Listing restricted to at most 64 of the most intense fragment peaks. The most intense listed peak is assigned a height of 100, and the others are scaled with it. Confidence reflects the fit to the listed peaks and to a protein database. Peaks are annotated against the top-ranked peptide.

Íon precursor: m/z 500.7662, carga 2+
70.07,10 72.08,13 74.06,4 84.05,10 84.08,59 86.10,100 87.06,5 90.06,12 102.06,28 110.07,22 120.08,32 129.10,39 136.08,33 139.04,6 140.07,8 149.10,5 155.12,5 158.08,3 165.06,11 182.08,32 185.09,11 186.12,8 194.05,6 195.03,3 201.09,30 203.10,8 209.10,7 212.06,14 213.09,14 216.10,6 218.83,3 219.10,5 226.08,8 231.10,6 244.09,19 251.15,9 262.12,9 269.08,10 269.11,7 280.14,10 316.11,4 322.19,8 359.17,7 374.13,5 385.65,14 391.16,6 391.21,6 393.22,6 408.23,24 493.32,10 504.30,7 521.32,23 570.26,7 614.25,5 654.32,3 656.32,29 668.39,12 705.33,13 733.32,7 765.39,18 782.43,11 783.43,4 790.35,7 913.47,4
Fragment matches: 84.05 immonium E-H2O; 84.08 immonium K-NH3; 86.10 immonium L/I; 87.06 immonium N; 90.06 y1; 102.06 immonium E; 110.07 immonium H; 120.08 immonium F; 201.09 y2-H2O; 219.10 y2; 280.14 int. AAH; 316.11 y3-NH3; 322.19 int. AHI; 391.16 int. FNE; 391.21 b4-NH3; 393.22 int. AAHI; 408.23 b4; 493.32 a5; 504.30 b5-NH3; 521.32 b5; 668.39 b6; 782.43 b7
Best candidate: KAAHIFNEA
Posterior probability: 99%
Modified residues: none | Molecular formula: C45H69N13O13 | Bond coverage: 5 of 8 | Residues the ladder does not order: K1-H4

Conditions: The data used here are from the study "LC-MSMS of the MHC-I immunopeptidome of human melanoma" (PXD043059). Derived from Homo sapiens. Experimental condition: extract: MHC class I immunoprecipitated peptides. Protease: none. The data come from orbitrap.